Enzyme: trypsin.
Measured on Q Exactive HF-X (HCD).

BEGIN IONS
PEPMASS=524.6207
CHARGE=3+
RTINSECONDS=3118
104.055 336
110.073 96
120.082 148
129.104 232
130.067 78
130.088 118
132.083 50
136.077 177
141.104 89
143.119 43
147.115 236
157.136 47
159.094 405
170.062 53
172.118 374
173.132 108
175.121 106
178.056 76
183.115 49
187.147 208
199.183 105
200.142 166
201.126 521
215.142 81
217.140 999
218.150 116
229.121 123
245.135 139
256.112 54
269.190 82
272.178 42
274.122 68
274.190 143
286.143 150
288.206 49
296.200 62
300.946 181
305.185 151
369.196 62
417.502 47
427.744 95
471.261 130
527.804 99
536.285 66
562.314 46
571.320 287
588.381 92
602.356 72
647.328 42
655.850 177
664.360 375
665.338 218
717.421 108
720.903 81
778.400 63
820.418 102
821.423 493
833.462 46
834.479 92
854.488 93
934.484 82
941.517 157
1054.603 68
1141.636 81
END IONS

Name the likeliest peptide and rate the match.
MLWSLSHEGLISAK (0.99)

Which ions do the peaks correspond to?
147.115 [y1], 218.150 [y2], 305.185 [y3], 588.381 [y6], 717.421 [y7], 854.488 [y8], 427.744 [y8²⁺], 941.517 [y9], 471.261 [y9²⁺], 1054.603 [y10], 527.804 [y10²⁺], 1141.636 [y11], 571.320 [y11²⁺], 664.360 [y12²⁺], 720.903 [y13²⁺], 245.135 [b2], 129.104 [y1-H2O], 130.088 [y1-NH3], 200.142 [y2-H2O], 201.126 [y2-NH3], 562.314 [y11-H2O²⁺], 655.850 [y12-NH3²⁺], 217.140 [a2], 256.112 [internal WS-H2O], 274.122 [internal WS], 104.055 [immonium M], 110.073 [immonium H], 159.094 [immonium W]

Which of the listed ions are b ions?
b2.

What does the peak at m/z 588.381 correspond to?
The identity of the m/z 588.381 peak is y6: the last 6 residues (GLISAK), charge 1+.

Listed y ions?
y1, y2, y3, y6, y7, y8, y9, y10, y11, y12 and y13.